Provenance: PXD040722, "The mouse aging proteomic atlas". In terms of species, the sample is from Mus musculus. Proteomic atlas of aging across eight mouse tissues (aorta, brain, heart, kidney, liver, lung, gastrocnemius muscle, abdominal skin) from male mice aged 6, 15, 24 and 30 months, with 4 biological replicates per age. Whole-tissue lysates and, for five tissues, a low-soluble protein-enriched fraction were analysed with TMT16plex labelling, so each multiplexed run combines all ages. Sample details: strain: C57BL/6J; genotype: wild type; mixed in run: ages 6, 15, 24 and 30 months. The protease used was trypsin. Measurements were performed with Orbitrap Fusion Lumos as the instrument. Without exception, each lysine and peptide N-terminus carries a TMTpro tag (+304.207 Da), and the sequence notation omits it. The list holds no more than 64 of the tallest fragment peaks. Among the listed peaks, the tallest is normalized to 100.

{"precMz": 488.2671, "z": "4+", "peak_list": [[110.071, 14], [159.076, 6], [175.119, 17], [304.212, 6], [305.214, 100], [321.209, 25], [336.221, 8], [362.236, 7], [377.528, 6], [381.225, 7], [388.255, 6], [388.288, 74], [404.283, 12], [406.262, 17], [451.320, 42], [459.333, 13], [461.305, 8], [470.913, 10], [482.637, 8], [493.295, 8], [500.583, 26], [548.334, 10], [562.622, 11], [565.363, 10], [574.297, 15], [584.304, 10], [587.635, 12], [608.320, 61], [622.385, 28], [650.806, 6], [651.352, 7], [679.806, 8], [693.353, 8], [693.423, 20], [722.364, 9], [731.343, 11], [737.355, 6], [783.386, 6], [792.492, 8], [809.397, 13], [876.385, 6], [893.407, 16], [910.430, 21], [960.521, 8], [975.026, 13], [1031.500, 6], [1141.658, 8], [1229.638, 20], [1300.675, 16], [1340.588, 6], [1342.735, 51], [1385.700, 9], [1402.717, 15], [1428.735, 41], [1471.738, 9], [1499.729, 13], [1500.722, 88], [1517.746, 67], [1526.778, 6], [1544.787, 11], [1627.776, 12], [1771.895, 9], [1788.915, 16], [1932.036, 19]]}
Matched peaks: no ion series assigned
Ranked matches: none found
Measured neutral mass: 1949.039 Da